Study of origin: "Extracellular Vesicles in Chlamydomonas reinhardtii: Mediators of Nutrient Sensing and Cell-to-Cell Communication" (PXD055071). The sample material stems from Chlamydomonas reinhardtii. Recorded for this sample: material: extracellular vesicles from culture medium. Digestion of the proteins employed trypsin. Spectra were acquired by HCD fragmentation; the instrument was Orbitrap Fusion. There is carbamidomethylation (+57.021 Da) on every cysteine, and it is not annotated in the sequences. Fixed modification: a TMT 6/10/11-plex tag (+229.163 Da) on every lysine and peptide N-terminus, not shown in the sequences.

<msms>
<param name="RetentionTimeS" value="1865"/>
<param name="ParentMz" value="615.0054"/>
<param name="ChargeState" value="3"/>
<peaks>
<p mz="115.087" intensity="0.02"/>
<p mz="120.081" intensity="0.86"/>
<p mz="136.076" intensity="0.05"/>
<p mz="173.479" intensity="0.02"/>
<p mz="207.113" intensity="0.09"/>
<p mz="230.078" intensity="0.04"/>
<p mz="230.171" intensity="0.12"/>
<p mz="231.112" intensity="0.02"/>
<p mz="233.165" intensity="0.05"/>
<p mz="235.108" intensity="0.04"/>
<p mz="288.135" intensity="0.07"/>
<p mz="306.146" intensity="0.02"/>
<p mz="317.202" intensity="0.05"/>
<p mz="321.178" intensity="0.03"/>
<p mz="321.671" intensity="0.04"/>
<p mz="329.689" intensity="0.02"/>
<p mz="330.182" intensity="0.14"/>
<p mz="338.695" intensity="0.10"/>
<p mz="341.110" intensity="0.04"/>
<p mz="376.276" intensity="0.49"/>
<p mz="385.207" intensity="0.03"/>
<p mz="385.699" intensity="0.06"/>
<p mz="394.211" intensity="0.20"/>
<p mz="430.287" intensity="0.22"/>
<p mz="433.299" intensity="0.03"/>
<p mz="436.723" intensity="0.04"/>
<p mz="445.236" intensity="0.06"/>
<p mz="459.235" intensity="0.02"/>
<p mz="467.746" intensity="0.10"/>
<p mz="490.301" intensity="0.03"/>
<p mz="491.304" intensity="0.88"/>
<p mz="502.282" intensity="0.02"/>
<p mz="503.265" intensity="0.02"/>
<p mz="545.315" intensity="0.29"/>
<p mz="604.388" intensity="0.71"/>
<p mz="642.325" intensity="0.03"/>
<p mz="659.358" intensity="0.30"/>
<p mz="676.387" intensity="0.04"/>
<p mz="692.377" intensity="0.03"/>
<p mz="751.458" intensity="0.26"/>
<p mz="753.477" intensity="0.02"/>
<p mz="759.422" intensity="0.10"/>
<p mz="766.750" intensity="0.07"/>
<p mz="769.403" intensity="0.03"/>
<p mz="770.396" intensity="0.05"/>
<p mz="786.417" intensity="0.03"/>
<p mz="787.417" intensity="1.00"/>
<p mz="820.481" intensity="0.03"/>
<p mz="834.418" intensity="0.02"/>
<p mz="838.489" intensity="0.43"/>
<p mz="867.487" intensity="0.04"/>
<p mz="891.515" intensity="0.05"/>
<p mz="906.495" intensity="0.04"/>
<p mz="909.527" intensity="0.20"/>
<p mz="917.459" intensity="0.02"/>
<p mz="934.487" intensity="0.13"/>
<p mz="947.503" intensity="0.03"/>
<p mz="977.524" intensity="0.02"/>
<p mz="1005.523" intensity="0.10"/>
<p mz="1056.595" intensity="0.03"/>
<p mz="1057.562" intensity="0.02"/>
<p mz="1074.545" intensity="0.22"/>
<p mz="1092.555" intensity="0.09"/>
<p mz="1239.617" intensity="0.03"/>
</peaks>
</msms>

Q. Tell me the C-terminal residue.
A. Lysine, written K.

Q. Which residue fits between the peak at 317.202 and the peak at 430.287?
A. The two peaks differ by 113.085; this matches leucine or isoleucine (L/I), residue mass 113.084.

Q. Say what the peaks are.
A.
| m/z | ion |
|---|---|
| 376.276 | y1 |
| 491.304 | y2 |
| 604.388 | y3 |
| 751.458 | y4 |
| 838.489 | y5 |
| 909.527 | y6 |
| 1056.595 | y7 |
| 317.202 | b1 |
| 430.287 | b2 |
| 545.315 | b3 |
| 659.358 | b4 |
| 787.417 | b5 |
| 934.487 | b6 |
| 1005.523 | b7 |
| 1092.555 | b8 |
| 1239.617 | b9 |
| 820.481 | y5-H2O |
| 891.515 | y6-H2O |
| 642.325 | b4-NH3 |
| 769.403 | b5-H2O |
| 770.396 | b5-NH3 |
| 917.459 | b6-NH3 |
| 1074.545 | b8-H2O |
| 759.422 | a5 |
| 906.495 | a6 |
| 977.524 | a7 |
| 207.113 | int SF-CO |
| 230.078 | int N[+0.9840]N |
| 235.108 | int SF |
| 288.135 | int FAS-H2O |
| 306.146 | int FAS |
| 120.081 | imm(F) |
| 230.171 | whole tag |

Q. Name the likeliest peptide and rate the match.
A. SLN[+0.9840]NQFASFIDK, confident, 98%

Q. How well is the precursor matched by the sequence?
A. Calculated m/z 615.0049 implies an error of +0.8 ppm.

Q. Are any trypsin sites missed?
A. Zero missed sites.

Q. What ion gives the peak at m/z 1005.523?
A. That peak, m/z 1005.523, is b7: the first 7 residues (SLNNQFA), charge 1+.

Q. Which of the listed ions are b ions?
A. b1, b2, b3, b4, b5, b6, b7, b8 and b9.